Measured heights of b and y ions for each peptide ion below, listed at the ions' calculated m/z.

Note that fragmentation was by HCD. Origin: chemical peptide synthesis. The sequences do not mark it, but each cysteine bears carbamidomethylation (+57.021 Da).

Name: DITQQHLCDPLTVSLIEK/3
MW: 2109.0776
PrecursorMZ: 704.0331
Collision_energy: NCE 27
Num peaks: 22
147.113 172 y1
229.118 372 b2
276.155 57 y2
330.166 58 b3
389.239 65 y3
500.308 235 y9++
502.324 54 y4
556.245 107 b9++
589.356 194 y5
604.772 110 b10++
637.837 40 y11++
688.424 188 y6
762.908 67 y13++
789.472 609 y7
826.937 79 y14++
890.967 72 y15++
902.556 77 y8
941.491 999 y16++
999.608 221 y9
1111.484 176 b9
1114.635 43 y10
1274.666 52 y11

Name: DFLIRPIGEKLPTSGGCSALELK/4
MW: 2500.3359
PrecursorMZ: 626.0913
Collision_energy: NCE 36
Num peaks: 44
147.113 436 y1
251.665 9 y4++
260.197 623 y2
263.103 999 b2
287.184 10 y5++
323.190 11 b5++
330.700 23 y6++
371.716 10 b6++
376.187 173 b3
389.239 173 y3
410.715 74 y7++
428.255 51 b11+++
428.258 51 b7++
439.226 17 y8++
502.324 369 y4
511.253 17 y10++
561.777 12 y11++
573.361 177 y5
610.303 461 y12++
641.880 24 b11++
645.372 81 b5
660.393 339 y6
666.845 50 y13++
667.347 36 b19+++
671.698 56 y19+++
690.406 9 b12++
709.393 211 y20+++
730.893 14 y14++
740.930 9 b13++
742.425 21 b6
747.087 289 y21+++
784.446 14 b14++
820.423 78 y7
823.925 17 y16++
841.467 22 b16++
855.509 36 b7
877.445 66 y8
912.530 24 b8
928.993 28 y18++
934.466 124 y9
1000.517 10 b19++
1041.573 25 b9
1122.546 42 y11
1219.599 24 y12

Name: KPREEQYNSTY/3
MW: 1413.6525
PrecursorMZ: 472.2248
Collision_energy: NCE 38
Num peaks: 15
182.081 999 y1
226.155 10 b2
256.153 2 b4++
283.129 87 y2
320.674 37 b5++
382.256 17 b3
384.704 211 b6++
466.235 156 b7++
511.299 13 b4
523.257 115 b8++
566.773 29 b9++
768.400 121 b6
931.463 52 b7
1045.506 31 b8
1132.538 3 b9

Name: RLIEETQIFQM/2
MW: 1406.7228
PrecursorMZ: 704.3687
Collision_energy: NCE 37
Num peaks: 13
150.058 98 y1
270.192 19 b2
278.117 89 y2
371.708 56 b6++
383.277 78 b3
425.185 28 y3
435.738 25 b7++
512.319 117 b4
641.362 194 b5
742.409 150 b6
870.468 999 b7
983.552 497 b8
1130.620 167 b9

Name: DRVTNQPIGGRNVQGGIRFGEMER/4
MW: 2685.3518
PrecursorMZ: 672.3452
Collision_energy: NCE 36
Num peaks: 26
175.119 999 y1
272.135 130 b2
357.680 204 b6++
406.206 45 b7++
435.202 153 y3
472.251 64 b4
576.285 77 y10++
586.294 269 b5
588.297 86 y16+++
597.821 69 b11++
621.266 130 y5
640.314 142 y11++
654.842 95 b12++
658.343 490 y18+++
701.029 118 y19+++
714.353 453 b6
739.043 106 y20+++
746.870 136 y13++
751.393 279 b21+++
768.334 188 y6
772.726 372 y21+++
795.073 138 b22+++
796.916 263 b15++
805.749 425 y22+++
825.427 122 b16++
838.087 410 b23+++

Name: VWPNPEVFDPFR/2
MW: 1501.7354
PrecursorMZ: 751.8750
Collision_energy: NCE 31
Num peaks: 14
175.119 86 y1
286.155 199 b2
419.240 879 y3
503.753 299 y8++
534.267 83 y4
560.775 18 y9++
609.301 124 y10++
681.336 221 y5
702.341 31 y11++
780.404 202 y6
909.446 77 y7
1006.499 999 y8
1120.542 79 y9
1217.595 603 y10

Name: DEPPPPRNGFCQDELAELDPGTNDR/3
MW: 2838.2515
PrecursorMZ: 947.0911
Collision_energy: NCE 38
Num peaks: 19
175.119 181 y1
245.077 95 b2
330.159 31 y6++
342.130 20 b3
404.189 25 y3
505.237 21 y4
562.258 33 y5
634.280 26 b11++
659.311 999 y6
698.309 109 b12++
774.338 41 y7
789.389 57 b7
887.422 53 y8
1016.464 33 y9
1087.501 53 y10
1200.585 21 y11
1201.046 24 y21++
1249.572 31 y22++
1275.564 20 b23++